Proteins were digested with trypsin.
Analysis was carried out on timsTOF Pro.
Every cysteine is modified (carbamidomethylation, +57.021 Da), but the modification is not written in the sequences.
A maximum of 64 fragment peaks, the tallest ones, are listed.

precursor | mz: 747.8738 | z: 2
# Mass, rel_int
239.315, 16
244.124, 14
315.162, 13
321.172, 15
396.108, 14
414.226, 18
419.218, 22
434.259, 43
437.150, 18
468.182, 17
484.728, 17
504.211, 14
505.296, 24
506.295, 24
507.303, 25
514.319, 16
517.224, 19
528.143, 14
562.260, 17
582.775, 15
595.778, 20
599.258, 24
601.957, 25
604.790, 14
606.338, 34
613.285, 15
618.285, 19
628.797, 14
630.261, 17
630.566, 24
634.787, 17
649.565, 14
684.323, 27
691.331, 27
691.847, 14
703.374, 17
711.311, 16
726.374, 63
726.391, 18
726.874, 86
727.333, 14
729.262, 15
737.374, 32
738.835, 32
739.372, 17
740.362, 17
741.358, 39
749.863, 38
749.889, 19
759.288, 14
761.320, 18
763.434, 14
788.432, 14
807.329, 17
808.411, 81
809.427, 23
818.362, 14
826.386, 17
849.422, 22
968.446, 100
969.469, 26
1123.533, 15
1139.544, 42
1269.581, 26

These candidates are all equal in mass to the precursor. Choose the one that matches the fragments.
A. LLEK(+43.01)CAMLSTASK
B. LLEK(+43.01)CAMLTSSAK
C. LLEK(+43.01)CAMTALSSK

C fits best. Matched b and y ions stand at 7 for A, 7 for B and 10 for C.

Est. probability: 90%
Interpreted peaks: 321.172 = y3; 434.259 = y4; 505.296 = y5; 606.338 = y6; 737.374 = y7; 808.411 = y8; 968.446 = y9; 484.728 = y9++; 1139.544 = y10; 634.787 = y11++; 691.331 = y12++; 740.362 = b6-H2O; 741.358 = b6-NH3; 739.372 = precursor-NH3++